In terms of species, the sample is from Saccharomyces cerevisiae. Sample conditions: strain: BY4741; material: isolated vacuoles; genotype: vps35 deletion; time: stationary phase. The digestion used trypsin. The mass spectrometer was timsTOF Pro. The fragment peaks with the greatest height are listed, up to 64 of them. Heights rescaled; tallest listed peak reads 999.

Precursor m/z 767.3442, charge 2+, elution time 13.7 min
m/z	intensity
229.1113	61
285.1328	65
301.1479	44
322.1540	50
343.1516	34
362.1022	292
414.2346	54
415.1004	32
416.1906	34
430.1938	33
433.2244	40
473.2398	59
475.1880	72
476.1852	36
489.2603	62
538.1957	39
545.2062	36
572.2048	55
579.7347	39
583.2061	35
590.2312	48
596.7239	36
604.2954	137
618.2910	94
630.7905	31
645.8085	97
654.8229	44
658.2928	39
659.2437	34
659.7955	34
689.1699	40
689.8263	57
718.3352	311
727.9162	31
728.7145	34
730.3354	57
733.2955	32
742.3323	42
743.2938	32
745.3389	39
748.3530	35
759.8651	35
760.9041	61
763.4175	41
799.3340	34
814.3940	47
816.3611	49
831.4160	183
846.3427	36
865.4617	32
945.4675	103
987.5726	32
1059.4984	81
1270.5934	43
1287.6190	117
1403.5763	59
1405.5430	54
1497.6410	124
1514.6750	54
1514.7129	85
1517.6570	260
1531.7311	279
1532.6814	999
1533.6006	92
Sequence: MDDLNNLNDDNLK
Probability: 99%
Runners-up: none
Calculated monoisotopic mass: 1532.6777 Da
Backbone bonds with an ion: 8 of 12
Observed mass: 1532.674 Da
Assigned peaks:
* 718.3352 = y6
* 362.1022 = b3
* 831.4160 = y7
* 604.2954 = y5
* 1287.6190 = y11
* 945.4675 = y8
* 1059.4984 = y9
* 475.1880 = b4
* 489.2603 = y4
* 473.2398 = y8++
* 572.2048 = b5-NH3
* 816.3611 = b7
* 814.3940 = y7-NH3
* 1270.5934 = y11-NH3
* 799.3340 = b7-NH3